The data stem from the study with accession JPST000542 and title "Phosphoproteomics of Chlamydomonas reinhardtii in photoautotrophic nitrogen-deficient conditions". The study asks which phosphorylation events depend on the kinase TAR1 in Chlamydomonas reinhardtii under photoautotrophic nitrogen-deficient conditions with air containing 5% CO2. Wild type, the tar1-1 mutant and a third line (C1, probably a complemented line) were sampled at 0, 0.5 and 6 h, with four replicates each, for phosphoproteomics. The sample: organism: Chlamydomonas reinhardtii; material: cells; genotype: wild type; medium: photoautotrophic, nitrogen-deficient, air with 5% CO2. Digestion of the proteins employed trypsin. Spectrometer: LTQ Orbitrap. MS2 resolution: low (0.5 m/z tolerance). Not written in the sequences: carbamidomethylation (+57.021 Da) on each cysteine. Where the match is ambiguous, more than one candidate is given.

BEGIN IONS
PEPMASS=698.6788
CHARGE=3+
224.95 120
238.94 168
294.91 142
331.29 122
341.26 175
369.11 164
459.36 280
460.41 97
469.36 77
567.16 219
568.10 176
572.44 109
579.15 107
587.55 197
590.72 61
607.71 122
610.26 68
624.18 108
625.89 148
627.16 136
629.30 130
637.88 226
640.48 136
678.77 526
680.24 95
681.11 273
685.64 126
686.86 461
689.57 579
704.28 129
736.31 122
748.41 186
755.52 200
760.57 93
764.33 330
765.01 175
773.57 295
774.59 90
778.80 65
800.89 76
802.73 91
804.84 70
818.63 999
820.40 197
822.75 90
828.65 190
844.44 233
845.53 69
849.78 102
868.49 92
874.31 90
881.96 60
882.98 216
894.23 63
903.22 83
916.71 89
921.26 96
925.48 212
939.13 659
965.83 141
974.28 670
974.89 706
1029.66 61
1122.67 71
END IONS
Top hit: AS[Phospho]SLQGPVTSGGGAASNLQLAK
How sure: toss-up
Close rivals: ASS[Phospho]LQGPVTSGGGAASNLQLAK, long shot
Precursor neutral mass: 2093.015 Da
Assignments (first sequence):
331.29: y3
459.36: y4
572.44: y5
773.57: y7
844.44: y8
1029.66: y11
587.55: y13^2
637.88: y14^2
736.31: y16^2
764.33: y17^2
828.65: y18^2
238.94: b2
567.16: b5
624.18: b6
820.40: b8
921.26: b9
1122.67: b12
590.72: b13^2
625.89: b14^2
818.63: b18^2
939.13: b20^2
974.89: b21^2
341.26: b4-H3PO4
469.36: b5-H3PO4
704.28: b7-NH3
925.48: b21-H3PO4^2
755.52: y7-H2O or y17-H2O^2
460.41: y4 isotope
774.59: y7 isotope
845.53: y8 isotope